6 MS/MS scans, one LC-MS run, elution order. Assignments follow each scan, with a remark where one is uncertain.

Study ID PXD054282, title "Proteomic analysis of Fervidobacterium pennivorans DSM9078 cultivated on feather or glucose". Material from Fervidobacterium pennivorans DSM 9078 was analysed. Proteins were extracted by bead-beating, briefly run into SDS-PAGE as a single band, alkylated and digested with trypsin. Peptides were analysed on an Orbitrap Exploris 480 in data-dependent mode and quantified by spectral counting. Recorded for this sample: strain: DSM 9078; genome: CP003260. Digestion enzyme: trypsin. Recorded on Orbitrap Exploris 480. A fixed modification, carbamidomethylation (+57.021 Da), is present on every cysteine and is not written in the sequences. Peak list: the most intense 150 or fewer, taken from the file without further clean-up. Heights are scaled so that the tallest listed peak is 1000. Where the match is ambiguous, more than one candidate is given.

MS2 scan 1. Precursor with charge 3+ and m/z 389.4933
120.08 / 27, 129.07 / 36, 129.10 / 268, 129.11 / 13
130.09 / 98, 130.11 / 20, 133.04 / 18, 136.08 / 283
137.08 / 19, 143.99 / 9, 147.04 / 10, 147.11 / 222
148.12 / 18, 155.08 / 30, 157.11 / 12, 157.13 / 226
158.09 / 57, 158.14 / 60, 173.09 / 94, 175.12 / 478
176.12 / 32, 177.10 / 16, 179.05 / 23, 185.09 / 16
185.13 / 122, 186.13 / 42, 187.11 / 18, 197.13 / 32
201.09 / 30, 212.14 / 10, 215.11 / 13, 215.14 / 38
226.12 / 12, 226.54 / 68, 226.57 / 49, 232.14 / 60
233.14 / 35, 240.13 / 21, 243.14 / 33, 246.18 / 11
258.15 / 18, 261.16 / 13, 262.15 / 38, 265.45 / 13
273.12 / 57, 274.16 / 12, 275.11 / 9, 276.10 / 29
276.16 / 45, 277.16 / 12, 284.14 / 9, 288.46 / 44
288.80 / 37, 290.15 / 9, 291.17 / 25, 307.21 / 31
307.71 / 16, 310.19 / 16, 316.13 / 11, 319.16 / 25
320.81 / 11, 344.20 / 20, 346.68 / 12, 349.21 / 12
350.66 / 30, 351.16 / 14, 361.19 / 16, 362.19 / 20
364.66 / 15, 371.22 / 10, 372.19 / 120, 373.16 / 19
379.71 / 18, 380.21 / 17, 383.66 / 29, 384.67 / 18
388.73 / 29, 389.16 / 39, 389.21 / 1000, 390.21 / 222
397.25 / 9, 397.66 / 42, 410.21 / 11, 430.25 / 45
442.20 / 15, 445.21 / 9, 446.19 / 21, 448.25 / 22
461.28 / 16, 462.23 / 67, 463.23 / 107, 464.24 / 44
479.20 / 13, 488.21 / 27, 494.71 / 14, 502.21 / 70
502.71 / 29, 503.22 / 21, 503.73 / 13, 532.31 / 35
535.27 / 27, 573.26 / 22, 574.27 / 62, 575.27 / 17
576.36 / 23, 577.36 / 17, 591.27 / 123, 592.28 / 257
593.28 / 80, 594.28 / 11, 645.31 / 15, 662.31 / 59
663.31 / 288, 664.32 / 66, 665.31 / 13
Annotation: nothing assigned
Top hit: not identified

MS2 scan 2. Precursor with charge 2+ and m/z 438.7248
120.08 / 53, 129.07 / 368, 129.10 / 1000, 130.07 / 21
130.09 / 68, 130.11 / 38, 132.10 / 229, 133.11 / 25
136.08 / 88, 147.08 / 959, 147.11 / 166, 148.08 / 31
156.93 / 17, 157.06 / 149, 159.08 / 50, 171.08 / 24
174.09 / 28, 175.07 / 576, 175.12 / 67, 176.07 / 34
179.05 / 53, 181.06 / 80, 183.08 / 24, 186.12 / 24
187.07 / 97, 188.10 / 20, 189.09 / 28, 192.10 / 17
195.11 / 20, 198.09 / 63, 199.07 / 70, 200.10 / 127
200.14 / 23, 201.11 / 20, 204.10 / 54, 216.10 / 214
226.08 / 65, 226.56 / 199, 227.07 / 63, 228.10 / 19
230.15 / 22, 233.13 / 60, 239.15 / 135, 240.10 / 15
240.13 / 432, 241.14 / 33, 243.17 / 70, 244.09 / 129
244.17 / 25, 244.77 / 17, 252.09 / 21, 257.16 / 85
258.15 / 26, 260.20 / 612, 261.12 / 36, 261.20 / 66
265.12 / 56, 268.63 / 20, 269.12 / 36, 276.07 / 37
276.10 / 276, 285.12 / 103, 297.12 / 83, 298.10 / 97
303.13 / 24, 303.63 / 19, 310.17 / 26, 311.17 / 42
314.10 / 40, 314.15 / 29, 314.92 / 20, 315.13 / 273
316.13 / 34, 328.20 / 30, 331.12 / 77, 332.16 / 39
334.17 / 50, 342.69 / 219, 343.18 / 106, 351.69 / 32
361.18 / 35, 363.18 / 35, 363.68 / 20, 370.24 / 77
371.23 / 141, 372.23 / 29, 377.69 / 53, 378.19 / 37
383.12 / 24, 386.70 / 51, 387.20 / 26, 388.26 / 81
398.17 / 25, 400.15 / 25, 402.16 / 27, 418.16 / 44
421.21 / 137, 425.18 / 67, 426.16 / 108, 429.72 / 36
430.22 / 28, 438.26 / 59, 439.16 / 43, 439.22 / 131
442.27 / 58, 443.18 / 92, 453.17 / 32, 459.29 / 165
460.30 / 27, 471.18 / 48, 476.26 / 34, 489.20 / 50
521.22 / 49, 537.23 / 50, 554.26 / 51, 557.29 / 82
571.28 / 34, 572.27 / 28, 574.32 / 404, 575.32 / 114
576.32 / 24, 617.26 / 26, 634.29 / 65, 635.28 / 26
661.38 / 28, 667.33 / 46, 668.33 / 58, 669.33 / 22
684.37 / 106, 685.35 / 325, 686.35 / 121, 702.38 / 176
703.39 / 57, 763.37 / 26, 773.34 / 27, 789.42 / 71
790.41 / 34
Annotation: 129.10 is y1-H2O; 130.09 is y1-NH3; 130.11 is y1-H2O isotope; 147.11 is y1; 216.10 is a2; 226.08 is b2-H2O; 227.07 is b2-NH3; 243.17 is y2-NH3; 244.09 is b2; 260.20 is y2; 261.20 is y2 isotope; 425.18 is b4-H2O; 426.16 is b4-NH3; 429.72 is parent-H2O 2+; 430.22 is parent-H2O 2+ isotope; 443.18 is b4
Top hit: QDQASSLK [outside chance, 20%]; alternatively QDAQSSLK [outside chance, 10%]; alternatively anything else [favoured, 70%]

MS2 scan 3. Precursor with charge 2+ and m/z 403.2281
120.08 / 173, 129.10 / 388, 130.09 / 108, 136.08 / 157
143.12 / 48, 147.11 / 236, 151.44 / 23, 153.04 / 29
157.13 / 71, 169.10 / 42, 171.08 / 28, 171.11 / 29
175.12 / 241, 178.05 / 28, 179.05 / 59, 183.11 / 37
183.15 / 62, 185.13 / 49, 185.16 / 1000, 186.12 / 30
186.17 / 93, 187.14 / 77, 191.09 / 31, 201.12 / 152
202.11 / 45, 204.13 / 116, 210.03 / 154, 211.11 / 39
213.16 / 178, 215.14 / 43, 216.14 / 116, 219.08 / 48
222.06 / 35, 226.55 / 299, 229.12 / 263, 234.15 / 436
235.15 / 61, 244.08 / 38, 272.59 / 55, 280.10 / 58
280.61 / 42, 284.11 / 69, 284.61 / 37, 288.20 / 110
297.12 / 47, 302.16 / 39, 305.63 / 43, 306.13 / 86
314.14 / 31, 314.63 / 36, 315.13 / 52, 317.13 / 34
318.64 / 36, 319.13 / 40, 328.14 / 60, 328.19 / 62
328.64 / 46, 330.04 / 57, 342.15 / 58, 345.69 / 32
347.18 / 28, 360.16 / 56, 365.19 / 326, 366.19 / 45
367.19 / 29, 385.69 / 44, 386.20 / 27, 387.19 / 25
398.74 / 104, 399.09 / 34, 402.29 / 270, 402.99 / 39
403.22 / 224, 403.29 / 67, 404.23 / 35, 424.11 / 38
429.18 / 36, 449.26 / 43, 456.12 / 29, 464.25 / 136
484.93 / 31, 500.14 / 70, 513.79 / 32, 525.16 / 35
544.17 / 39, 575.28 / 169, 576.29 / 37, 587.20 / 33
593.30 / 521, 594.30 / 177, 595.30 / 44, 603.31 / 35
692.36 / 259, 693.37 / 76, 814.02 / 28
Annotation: 129.10 is y1-H2O; 130.09 is y1-NH3; 147.11 is y1; 185.16 is a2; 186.17 is a2 isotope; 191.09 is MS-CO internal; 201.12 is VE-CO internal; 211.11 is VE-H2O internal; 213.16 is b2; 216.14 is y2-H2O; 219.08 is MS internal; 229.12 is VE internal; 234.15 is y2; 235.15 is y2 isotope; 328.19 is VEV internal; 342.15 is EVM-H2O internal; 360.16 is EVM internal; 365.19 is y3; 366.19 is y3 isotope; 464.25 is y4; 575.28 is y5-H2O; 576.29 is y5-H2O isotope; 593.30 is y5; 594.30 is y5 isotope; 595.30 is y5 2nd isotope; 692.36 is y6; 693.37 is y6 isotope
Top hit: LVEVMSK [probable, 95%]

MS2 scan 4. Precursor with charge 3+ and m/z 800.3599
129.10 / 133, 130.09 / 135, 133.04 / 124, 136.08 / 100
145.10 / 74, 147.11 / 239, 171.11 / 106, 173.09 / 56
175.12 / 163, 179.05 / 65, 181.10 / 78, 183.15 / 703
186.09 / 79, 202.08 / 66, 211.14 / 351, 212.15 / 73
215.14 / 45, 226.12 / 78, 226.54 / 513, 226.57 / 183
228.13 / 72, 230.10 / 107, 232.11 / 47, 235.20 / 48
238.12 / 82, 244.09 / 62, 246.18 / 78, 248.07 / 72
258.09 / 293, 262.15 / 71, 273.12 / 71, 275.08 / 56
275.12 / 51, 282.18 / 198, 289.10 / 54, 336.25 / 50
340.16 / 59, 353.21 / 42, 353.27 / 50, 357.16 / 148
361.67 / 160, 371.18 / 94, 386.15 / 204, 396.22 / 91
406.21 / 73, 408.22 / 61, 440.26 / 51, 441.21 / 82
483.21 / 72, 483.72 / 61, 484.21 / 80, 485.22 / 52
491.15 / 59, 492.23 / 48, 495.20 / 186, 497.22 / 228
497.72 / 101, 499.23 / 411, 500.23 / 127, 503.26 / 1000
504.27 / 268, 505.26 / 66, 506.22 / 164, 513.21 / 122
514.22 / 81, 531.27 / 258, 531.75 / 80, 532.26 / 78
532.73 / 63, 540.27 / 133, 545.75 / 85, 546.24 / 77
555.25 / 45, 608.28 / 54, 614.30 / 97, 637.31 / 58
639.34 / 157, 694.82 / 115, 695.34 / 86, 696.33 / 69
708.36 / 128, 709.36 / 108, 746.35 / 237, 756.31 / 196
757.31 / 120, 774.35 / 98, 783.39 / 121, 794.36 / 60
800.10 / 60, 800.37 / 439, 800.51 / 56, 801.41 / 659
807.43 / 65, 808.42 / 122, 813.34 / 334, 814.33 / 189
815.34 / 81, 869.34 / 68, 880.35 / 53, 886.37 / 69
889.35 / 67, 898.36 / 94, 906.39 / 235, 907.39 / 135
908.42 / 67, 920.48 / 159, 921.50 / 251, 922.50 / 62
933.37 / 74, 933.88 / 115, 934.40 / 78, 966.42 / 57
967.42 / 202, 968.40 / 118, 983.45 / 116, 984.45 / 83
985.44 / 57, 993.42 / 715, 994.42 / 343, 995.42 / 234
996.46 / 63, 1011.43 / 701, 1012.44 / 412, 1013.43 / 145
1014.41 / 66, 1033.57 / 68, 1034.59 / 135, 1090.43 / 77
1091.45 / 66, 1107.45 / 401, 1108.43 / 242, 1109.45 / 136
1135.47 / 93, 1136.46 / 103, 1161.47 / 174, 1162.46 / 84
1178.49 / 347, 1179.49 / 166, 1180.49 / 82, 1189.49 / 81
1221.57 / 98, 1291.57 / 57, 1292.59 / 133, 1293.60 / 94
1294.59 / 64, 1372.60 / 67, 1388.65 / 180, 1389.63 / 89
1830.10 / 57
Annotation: nothing assigned
Top hit: unassigned

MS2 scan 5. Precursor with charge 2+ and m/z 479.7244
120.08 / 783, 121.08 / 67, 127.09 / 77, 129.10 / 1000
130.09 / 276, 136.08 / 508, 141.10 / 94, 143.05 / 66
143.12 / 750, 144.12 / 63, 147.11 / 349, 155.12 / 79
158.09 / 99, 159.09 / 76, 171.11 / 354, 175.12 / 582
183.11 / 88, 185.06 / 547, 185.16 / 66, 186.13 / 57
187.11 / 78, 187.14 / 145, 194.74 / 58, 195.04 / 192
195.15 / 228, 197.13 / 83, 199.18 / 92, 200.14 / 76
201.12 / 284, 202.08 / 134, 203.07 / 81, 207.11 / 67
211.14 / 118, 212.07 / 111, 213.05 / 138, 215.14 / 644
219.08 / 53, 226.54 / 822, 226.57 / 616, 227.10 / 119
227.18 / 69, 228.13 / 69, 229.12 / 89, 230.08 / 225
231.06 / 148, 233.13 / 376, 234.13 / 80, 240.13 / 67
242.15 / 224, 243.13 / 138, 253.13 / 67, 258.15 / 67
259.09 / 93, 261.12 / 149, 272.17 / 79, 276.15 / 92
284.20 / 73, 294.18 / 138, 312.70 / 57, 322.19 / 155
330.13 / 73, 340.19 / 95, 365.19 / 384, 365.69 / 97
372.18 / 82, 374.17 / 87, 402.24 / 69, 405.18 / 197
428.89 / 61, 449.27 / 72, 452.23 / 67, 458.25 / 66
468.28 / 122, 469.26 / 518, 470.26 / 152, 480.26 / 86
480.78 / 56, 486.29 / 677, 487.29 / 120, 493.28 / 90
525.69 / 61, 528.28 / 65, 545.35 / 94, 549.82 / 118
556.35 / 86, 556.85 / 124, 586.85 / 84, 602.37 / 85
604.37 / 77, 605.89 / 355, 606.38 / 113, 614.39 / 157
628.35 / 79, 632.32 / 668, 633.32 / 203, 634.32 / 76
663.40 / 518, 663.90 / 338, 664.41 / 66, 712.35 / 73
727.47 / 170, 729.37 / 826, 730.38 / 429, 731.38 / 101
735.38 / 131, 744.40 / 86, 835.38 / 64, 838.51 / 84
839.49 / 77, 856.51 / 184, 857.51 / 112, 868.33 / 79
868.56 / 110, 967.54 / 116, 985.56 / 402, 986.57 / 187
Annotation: 120.08 is F immonium; 121.08 is F immonium isotope; 136.08 is Y immonium; 158.09 is y1-NH3; 175.12 is y1; 202.08 is a2; 212.07 is b2-H2O; 213.05 is b2-NH3; 230.08 is b2; 322.19 is y2; 365.19 is y5 2+; 365.69 is y5 2+ isotope; 452.23 is y3-NH3; 469.26 is y3; 470.26 is y3 isotope; 632.32 is y4; 633.32 is y4 isotope; 634.32 is y4 2nd isotope; 712.35 is y5-NH3; 729.37 is y5; 730.38 is y5 isotope; 731.38 is y5 2nd isotope
Top hit: DNPYFFR [probable, 85%]; alternatively anything else [outside chance, 15%]

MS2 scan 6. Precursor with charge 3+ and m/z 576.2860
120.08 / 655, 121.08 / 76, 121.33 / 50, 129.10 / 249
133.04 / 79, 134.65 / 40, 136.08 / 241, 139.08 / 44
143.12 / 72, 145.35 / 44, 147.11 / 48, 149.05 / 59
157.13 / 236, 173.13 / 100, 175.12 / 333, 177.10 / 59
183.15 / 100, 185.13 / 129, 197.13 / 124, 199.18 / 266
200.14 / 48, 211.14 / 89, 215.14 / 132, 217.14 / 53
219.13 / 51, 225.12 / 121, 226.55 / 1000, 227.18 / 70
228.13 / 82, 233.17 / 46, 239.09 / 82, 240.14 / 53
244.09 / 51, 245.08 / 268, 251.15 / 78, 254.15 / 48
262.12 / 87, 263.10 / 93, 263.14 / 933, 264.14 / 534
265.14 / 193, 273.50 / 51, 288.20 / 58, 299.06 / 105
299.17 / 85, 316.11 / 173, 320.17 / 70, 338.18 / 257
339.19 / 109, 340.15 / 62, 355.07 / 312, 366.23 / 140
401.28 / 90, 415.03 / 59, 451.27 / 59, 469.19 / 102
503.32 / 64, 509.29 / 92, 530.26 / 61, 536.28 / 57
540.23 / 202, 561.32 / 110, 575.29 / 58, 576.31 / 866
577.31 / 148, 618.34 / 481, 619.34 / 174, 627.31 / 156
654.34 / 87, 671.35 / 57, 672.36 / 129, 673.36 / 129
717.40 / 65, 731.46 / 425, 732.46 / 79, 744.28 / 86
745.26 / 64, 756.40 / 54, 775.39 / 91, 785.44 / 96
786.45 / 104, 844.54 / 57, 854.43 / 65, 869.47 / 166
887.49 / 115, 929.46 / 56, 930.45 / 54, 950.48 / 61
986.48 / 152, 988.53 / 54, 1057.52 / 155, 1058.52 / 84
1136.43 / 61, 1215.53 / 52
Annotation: nothing assigned
Top hit: no reliable match